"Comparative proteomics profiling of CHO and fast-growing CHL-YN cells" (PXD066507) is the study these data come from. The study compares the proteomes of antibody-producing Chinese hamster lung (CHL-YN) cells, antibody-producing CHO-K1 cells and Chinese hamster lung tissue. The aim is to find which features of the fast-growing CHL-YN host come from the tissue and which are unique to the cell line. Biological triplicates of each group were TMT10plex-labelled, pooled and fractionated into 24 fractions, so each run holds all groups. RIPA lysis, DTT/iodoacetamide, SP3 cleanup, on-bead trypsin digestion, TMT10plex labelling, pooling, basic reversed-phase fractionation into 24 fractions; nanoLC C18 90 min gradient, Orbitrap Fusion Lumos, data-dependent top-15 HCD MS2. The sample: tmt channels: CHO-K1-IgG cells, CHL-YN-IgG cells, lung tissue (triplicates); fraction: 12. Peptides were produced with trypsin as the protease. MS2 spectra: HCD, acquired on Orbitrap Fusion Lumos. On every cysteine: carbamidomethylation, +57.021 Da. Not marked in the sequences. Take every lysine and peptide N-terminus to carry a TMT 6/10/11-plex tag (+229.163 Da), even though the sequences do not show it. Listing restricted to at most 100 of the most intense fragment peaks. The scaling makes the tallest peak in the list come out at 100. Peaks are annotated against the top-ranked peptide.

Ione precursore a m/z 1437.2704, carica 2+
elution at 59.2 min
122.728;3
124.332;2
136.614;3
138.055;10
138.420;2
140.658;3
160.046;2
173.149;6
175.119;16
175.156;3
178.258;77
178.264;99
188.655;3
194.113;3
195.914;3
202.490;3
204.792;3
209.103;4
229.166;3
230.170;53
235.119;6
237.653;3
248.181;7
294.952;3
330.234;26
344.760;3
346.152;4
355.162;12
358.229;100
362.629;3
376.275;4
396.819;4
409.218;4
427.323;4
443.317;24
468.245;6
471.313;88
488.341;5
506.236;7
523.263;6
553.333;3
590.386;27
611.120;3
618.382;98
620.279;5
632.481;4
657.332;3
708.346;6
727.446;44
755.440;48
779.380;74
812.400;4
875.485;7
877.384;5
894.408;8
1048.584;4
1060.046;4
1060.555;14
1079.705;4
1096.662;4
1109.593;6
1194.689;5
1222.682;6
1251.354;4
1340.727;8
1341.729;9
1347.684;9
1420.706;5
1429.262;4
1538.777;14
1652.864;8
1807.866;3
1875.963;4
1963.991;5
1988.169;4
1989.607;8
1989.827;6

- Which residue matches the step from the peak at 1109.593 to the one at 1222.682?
  The residue mass of leucine or isoleucine (L/I) is 113.084, which matches the gap of 113.089.

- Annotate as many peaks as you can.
  175.119	y1
409.218	y3
523.263	y4
708.346	y6
779.380	y7
894.408	y8
1538.777	y12
1060.046	y17++
358.229	b1
471.313	b2
618.382	b3
755.440	b4
1109.593	b7
1222.682	b8
506.236	y4-NH3
620.279	y5-NH3
877.384	y8-NH3
1420.706	y11-NH3
1875.963	y15-NH3
330.234	a1
443.317	a2
590.386	a3
727.446	a4
1194.689	a8
235.119	HP internal
355.162	PEQ internal
468.245	PEQL internal
230.170	cleaved tag

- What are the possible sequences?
  QLFHPEQLITGKEDAANNYAR, probability 99%